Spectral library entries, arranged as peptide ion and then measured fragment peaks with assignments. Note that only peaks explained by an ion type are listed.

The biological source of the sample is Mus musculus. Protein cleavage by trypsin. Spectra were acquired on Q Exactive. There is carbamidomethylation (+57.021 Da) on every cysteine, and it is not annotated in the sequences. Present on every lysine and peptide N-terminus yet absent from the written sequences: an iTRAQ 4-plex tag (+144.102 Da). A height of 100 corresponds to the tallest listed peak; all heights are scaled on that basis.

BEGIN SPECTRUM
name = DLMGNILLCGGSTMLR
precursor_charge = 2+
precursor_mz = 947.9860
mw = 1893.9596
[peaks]
145.108 <10> "tag ion"
158.092 <7> "y1-NH3"
172.072 <4> "int(GN)"
175.119 <49> "y1"
217.137 <4> "int(LM-CO)"
245.131 <4> "int(LM)"
260.136 <100> "b1"
271.176 <10> "y2-NH3"
275.080 <7> "int(CGG)"
285.155 <8> "int(GNI)"
288.203 <6> "y2"
303.112 <5> "int(MGN)"
345.225 <21> "a2"
373.220 <63> "b2"
398.240 <4> "int(GNIL)"
402.217 <5> "y3-NH3"
419.242 <6> "y3"
476.266 <17> "a3"
504.261 <24> "b3"
520.290 <4> "y4"
561.282 <22> "b4"
647.330 <16> "a5"
664.344 <6> "y6"
675.326 <84> "b5"
721.366 <19> "y7"
760.415 <8> "a6"
788.410 <26> "b6"
864.373 <6> "y8-NH3"
881.397 <30> "y8"
901.496 <8> "b7"
994.480 <35> "y9"
1107.564 <40> "y10"
1220.651 <12> "y11"
1334.690 <9> "y12"
1374.692 <4> "y13-NH3"
1391.713 <23> "y13"
1522.755 <11> "y14"
1635.839 <5> "y15"
END SPECTRUM
Certainty: 99%

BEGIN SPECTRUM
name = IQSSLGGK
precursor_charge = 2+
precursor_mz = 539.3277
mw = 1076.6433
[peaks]
145.108 <92> "tag ion"
216.098 <5> "int(QS)"
230.198 <23> "a1"
258.193 <33> "b1"
291.215 <43> "y1"
348.236 <39> "y2"
358.257 <5> "a2"
386.252 <18> "b2"
401.730 <4> "y7-H2O²⁺"
405.258 <100> "y3"
455.273 <12> "b3-H2O"
473.284 <11> "b3"
518.342 <43> "y4"
530.320 <7> "prec-H2O²⁺"
530.818 <11> "prec-NH3²⁺"
532.321 <5> "a4"
542.306 <20> "b4-H2O"
560.317 <14> "b4"
605.374 <48> "y5"
655.390 <9> "b5-H2O"
673.400 <4> "b5"
674.398 <8> "y6-H2O"
692.406 <91> "y6"
730.423 <5> "b6"
802.454 <23> "y7-H2O"
803.439 <63> "y7-NH3"
820.465 <59> "y7"
END SPECTRUM
Certainty: 99%

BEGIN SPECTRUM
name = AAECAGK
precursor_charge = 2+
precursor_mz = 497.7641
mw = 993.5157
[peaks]
145.108 <35> "tag ion"
188.150 <17> "a1"
216.146 <12> "b1"
287.184 <7> "b2"
291.215 <100> "y1"
348.236 <28> "y2"
388.228 <6> "a3"
416.226 <13> "b3"
419.274 <14> "y3"
576.257 <5> "b4"
579.304 <18> "y4"
690.335 <6> "y5-H2O"
708.350 <10> "y5"
779.385 <20> "y6"
END SPECTRUM
Certainty: 99%

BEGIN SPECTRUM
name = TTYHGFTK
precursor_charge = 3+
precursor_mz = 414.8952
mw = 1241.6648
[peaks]
110.071 <100> "Imm-H"
120.081 <11> "Imm-F"
136.076 <10> "Imm-Y"
145.108 <6> "tag ion"
167.093 <1> "int(HG-CO)"
177.102 <7> "int(GF-CO)"
195.088 <4> "int(HG)"
205.097 <2> "int(GF)"
218.161 <4> "a1"
246.156 <8> "b1"
273.134 <2> "int(YH-CO)"
291.215 <32> "y1"
301.129 <2> "int(YH)"
319.210 <3> "a2"
324.167 <15> "b4²⁺"
329.194 <8> "b2-H2O"
347.205 <19> "b2"
352.678 <6> "b5²⁺"
367.209 <4> "y5²⁺"
374.252 <4> "y2-H2O"
392.262 <38> "y2"
482.273 <26> "a3"
492.258 <8> "b3-H2O"
510.268 <23> "b3"
521.322 <2> "y3-H2O"
539.331 <11> "y3"
578.342 <3> "y4-H2O"
596.353 <28> "y4"
733.410 <1> "y5"
END SPECTRUM
Certainty: 99%

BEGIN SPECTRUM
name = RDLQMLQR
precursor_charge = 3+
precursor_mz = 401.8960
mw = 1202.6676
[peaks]
101.071 <12> "Imm-Q"
104.053 <10> "Imm-M"
112.087 <9> "Imm-R-NH3"
145.108 <32> "tag ion"
151.109 <12> "b1²⁺"
158.093 <30> "y1-NH3"
175.119 <100> "y1"
208.623 <64> "b2²⁺"
242.150 <15> "int(LQ)"
265.164 <7> "b3²⁺"
286.151 <24> "y2-NH3"
303.178 <32> "y2"
329.194 <39> "b4²⁺"
394.714 <6> "b5²⁺"
396.221 <6> "prec-NH3³⁺"
399.211 <32> "b2-NH3"
416.237 <16> "b2"
416.262 <39> "y3"
501.325 <7> "a3"
512.296 <14> "b3-NH3"
529.322 <17> "b3"
547.303 <33> "y4"
629.386 <8> "a4"
657.375 <24> "b4"
658.335 <12> "y5-NH3"
END SPECTRUM
Certainty: 99%